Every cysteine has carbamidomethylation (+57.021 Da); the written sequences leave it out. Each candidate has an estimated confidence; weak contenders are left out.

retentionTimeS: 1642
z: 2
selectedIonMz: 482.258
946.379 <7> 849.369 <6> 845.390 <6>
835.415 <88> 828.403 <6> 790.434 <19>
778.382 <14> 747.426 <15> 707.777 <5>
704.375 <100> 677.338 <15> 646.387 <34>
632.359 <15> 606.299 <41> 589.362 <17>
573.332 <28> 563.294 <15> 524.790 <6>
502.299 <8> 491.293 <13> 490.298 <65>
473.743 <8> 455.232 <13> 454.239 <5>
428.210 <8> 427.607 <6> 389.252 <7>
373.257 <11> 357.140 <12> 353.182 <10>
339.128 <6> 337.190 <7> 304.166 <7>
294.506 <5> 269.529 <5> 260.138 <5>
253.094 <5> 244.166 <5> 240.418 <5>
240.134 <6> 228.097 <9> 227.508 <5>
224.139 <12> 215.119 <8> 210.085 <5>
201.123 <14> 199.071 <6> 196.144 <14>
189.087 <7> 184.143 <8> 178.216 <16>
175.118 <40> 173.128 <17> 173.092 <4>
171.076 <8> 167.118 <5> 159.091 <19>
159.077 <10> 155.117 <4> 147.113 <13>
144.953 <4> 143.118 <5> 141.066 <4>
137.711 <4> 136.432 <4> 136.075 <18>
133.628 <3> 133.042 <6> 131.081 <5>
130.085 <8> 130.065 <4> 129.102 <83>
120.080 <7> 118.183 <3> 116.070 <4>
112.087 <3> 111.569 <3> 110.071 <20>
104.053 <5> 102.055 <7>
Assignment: KMMAEVVR
Confidence: secure, 99%
Competing matches: n/a
Mods: none | Molecular formula: C40H74N12O11S2 | Explained intensity: 28% | Bonds covered: 6 of 7 | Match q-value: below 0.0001 | Species: Homo sapiens
Assigned peaks: y_1+ = 175.118, y_3+ = 373.257, y_4+ = 502.299, y_5+ = 573.332, y_6+ = 704.375, y_7+ = 835.415, b_2+ = 260.138, prec-NH3++ = 473.743, imm(E) = 102.055, imm(M) = 104.053, imm(R-NH3) = 112.087

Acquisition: The sample was taken from Homo sapiens. Experimental condition: material: retinal pigment epithelium, organelle-enriched fraction; clinical group: early AMD (Minnesota Grading System stage 2). Proteins were proteolysed with trypsin. MS/MS acquired on Orbitrap Fusion Lumos.